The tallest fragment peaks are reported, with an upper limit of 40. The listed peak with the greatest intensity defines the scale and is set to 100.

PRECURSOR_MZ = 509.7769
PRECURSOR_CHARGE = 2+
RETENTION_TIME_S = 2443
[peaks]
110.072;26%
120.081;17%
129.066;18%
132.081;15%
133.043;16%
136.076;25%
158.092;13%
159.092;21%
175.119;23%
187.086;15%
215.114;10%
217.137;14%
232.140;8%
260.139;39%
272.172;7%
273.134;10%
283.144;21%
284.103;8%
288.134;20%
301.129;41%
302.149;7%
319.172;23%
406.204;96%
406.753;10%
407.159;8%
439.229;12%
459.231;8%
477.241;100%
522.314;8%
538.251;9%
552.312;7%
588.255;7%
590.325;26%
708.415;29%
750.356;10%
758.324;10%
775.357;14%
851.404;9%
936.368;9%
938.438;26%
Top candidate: FYSVIHPR
Est. probability: 0.99
PTMs: none | Molecular formula: C49H71N13O11 | Monoisotopic mass: 1017.5396 Da | Mass error: -0.3 ppm | Explained intensity: 21% | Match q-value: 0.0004 | Protein match: Threonine dehydratase (A0A0F7SN58) | Organism: Phaffia rhodozyma | Order not shown by the fragments: F1-Y2, S3-V4, I5-H6
Explained peaks: 110.072 [immonium H]; 120.081 [immonium F]; 136.076 [immonium Y]; 158.092 [y1-NH3]; 175.119 [y1]; 272.172 [y2]; 283.144 [a2]; 522.314 [y4]; 708.415 [y6]
Probable co-eluting peptide: TWYHSTC(+57.02)LASSGR, 3+, precursor 509.23. Ions: 232.140 [y2]; 288.134 [b2]; 319.172 [y3]; 406.204 [y4]; 477.241 [y5]; 588.255 [b4]; 590.325 [y6]; 750.356 [y7]; 851.404 [y8]; 936.368 [b7]; 938.438 [y9]

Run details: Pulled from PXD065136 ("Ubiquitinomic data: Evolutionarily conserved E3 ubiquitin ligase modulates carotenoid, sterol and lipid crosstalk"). The sample was prepared from Phaffia rhodozyma. Conditions of this sample: strain: CBS 6938; material: cells; time: 12 h culture; extract: K-ε-GG ubiquitin remnant peptide enrichment. The digesting enzyme was trypsin. The measurements used Q Exactive HF-X as the mass spectrometer and HCD for fragmentation.